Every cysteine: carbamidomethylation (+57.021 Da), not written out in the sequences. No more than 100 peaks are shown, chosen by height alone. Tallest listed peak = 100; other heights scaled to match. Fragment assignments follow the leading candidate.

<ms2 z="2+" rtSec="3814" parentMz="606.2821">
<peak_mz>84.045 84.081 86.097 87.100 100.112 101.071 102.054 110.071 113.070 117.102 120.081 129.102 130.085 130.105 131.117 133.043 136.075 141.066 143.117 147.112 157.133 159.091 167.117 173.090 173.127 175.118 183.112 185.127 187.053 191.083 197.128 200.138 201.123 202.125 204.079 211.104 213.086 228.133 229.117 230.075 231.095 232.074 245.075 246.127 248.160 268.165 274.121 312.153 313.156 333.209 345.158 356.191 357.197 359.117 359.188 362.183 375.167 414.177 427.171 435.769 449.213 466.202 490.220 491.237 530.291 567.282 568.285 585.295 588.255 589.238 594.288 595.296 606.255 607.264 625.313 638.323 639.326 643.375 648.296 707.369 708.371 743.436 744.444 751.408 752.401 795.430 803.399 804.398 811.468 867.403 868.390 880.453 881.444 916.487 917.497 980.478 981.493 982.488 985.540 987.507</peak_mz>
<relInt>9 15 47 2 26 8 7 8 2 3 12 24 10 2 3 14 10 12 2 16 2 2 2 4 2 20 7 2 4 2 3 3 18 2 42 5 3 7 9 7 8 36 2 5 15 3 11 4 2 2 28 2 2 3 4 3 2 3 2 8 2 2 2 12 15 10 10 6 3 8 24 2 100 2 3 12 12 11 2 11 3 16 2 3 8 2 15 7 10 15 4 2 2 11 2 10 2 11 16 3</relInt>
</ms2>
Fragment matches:
imm L/I 86.10
a2+ 204.08
b2+ 232.07
b3+ 345.16
y6+ 594.29
y1-H2O+ 129.10
y1+ 147.11
y8+ 867.40
imm K-NH3 84.08
y6-CH4SO+ 530.29
y8-CH4SO+ 803.40
a1+ 133.04
y7-CH4SO+ 643.38
y9-CH4SO+ 916.49
y7+ 707.37
y1-NH3+ 130.09
y9+ 980.48
int(IGG) 228.13
y8-CH4SO+ isotope 804.40
y7+ isotope 708.37
y3+ 333.21
y9-CH4SO+ isotope 917.50
y6+ isotope 595.30
imm L/I isotope 87.10
y1-H2O+ isotope 130.11
int(IGGM(ox)) 375.17
Top hit: CALCIGGM(ox)SVK (firm, 99%)
Formula: C48H86N14O16S3
Error: -1.0 ppm
Intensity explained: 41%
Bonds covered: 6 of 10
Protein's organism: Mus musculus
Measured neutral mass: 1210.550 Da

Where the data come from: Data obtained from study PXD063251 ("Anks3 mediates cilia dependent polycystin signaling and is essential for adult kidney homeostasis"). This one is from Mus musculus. Conditions of this sample: strain: Pkd1 flox/flox; Pax8rtTA; TetOCre; material: primary kidney cell culture; extract: anti-Anks3 immunoprecipitate, 75 kDa gel band. The digesting enzyme was trypsin. The mass spectrometer used for acquisition was Q Exactive Plus.